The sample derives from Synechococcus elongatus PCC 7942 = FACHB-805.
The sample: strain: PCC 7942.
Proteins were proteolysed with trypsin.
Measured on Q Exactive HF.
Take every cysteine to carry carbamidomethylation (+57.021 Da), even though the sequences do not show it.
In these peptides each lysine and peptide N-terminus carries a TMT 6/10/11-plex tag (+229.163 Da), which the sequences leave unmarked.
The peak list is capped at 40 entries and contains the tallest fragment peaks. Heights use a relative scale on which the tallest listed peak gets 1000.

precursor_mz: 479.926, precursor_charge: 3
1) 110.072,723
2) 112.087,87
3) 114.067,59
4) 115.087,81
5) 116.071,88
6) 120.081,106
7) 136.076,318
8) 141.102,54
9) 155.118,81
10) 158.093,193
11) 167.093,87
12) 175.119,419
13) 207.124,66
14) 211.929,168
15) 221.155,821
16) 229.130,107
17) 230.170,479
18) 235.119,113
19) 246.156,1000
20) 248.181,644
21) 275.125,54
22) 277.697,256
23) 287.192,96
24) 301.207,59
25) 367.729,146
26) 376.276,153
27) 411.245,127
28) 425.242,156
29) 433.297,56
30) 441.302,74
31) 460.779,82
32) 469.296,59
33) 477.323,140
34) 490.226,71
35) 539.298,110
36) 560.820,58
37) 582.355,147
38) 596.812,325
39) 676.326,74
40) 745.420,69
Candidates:
#1 RVNYSVEDAR (prob. 99%)
Elemental formula: C58[13C]4H101N18[15N]O20; Calculated mass: 1436.7575 Da; Explained intensity: 44%; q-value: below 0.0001; Source protein: DNA-directed RNA polymerase subunit alpha (rpoA, Q31L30); Location: 174-183; Measured neutral mass: 1436.756 Da
Fragment annotation:
| m/z | ion |
|---|---|
| 112.087 | R-NH3 immonium |
| 136.076 | Y immonium |
| 158.093 | y1-NH3 |
| 175.119 | y1 |
| 229.130 | y2-NH3 |
| 230.170 | intact tag |
| 246.156 | y2 |
| 425.242 | b5++ |
| 490.226 | y4 |
| 539.298 | b7++ |
| 582.355 | b3-NH3 |
| 596.812 | b8++ |
| 676.326 | y6 |
| 745.420 | b4-NH3 |